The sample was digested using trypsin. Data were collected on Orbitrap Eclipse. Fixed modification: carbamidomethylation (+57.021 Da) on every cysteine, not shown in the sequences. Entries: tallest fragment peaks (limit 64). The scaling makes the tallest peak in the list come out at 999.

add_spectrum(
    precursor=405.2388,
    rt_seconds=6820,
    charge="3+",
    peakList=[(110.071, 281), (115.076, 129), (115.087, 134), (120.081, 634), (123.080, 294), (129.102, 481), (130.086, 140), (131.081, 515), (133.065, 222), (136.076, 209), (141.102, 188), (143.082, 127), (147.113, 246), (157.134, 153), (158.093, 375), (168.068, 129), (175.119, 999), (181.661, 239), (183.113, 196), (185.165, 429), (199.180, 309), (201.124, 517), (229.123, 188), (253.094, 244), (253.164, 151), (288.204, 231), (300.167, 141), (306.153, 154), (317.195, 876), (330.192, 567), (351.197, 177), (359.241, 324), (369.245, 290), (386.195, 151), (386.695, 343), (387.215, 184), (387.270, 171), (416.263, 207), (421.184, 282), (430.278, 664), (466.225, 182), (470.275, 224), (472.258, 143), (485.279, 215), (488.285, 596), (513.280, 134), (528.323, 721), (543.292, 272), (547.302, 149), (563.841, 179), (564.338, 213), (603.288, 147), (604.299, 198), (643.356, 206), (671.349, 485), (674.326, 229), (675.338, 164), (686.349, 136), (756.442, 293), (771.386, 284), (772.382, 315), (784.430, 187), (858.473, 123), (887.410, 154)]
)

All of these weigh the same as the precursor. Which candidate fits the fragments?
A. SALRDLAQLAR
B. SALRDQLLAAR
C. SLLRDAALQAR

Answer: B (SALRDQLLAAR).

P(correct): 99%
Peak identities:
a2 131.081
y1-NH3 158.093
y1 175.119
y3-NH3 300.167
y3 317.195
y4 430.278
LRDQ internal 513.280
y9^2 528.323
b5 543.292
y10^2 563.841
y10^2+i 564.338
a6 643.356
b6 671.349
a7 756.442
b7 784.430